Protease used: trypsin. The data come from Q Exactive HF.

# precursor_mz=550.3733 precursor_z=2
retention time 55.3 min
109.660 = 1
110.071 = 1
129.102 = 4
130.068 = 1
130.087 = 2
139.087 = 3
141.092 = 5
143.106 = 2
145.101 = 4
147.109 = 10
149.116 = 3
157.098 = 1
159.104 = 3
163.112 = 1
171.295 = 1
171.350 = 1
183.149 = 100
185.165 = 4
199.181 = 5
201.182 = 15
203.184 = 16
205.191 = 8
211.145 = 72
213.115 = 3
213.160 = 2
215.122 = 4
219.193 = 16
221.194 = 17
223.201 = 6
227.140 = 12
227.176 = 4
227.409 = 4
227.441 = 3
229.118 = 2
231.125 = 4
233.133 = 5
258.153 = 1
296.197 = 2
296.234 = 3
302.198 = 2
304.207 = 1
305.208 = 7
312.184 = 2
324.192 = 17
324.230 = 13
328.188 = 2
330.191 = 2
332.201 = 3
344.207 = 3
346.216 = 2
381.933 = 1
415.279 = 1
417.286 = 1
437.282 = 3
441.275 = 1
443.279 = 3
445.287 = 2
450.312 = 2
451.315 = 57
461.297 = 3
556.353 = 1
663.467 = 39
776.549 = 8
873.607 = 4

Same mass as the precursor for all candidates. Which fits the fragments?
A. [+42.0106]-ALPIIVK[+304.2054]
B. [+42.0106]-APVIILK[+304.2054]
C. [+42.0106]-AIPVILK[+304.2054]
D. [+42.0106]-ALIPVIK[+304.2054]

Result: A, [+42.0106]-ALPIIVK[+304.2054].

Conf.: 0.95
Fragment assignments: {"y_1": 451.315, "y_3": 663.467, "b_3": 324.192, "int(LPI)": 324.230, "b_2": 227.140, "y_4": 776.549, "y_5": 873.607, "b_4": 437.282, "a_3": 296.197}